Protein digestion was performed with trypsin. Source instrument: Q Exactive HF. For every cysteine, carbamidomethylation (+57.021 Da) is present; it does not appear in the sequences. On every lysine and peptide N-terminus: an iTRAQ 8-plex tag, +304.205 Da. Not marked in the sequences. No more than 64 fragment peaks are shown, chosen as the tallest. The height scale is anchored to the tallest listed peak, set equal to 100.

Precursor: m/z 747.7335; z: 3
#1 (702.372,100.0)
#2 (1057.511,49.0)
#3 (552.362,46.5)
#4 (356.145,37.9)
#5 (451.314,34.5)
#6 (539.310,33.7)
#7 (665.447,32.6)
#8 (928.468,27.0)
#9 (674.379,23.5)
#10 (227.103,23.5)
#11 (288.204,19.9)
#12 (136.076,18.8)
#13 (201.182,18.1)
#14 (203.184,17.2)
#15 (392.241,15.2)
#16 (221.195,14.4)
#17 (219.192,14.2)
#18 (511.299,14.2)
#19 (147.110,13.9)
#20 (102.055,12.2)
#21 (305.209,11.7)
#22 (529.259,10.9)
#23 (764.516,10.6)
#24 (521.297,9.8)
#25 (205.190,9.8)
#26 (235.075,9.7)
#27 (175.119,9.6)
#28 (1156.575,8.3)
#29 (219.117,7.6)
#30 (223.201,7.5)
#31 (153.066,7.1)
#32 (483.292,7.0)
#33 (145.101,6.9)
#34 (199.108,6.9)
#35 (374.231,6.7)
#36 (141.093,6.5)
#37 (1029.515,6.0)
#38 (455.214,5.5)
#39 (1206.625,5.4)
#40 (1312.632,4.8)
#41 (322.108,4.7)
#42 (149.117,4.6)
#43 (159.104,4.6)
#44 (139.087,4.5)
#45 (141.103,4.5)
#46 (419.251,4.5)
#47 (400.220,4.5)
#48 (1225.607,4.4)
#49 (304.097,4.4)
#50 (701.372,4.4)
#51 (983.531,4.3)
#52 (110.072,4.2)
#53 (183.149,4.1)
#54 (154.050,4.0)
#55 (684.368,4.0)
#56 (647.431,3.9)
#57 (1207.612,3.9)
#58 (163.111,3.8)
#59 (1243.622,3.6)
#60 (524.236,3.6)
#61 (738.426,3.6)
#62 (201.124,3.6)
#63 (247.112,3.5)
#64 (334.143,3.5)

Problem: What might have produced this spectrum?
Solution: SFYPEEVSSM(+15.99)VLTK - 99%

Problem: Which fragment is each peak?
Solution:
| m/z | ion |
|---|---|
| 702.372 | b3 |
| 1057.511 | b6 |
| 552.362 | y2 |
| 356.145 | internal PEE |
| 451.314 | y1 |
| 539.310 | b2 |
| 665.447 | y3 |
| 928.468 | b5 |
| 674.379 | a3 |
| 227.103 | internal PE |
| 136.076 | Imm-Y |
| 392.241 | b1 |
| 102.055 | Imm-E |
| 305.209 | cleaved tag |
| 764.516 | y4 |
| 521.297 | b2-H2O |
| 235.075 | internal SM(+15.99) |
| 1156.575 | b7 |
| 199.108 | internal PE-CO |
| 1029.515 | a6 |
| 455.214 | internal PEEV |
| 1312.632 | b9-H2O |
| 1225.607 | b8-H2O |
| 684.368 | b3-H2O |
| 647.431 | y3-H2O |
| 247.112 | internal M(+15.99)V |
| 334.143 | internal SM(+15.99)V |

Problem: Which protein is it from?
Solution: Heat shock protein family A (Hsp70) member 8 (A0A8C2P701), residues 113 to 126; number of other genes with the same peptide: 10.

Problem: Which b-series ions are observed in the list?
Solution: b1, b2, b3, b5, b6 and b7.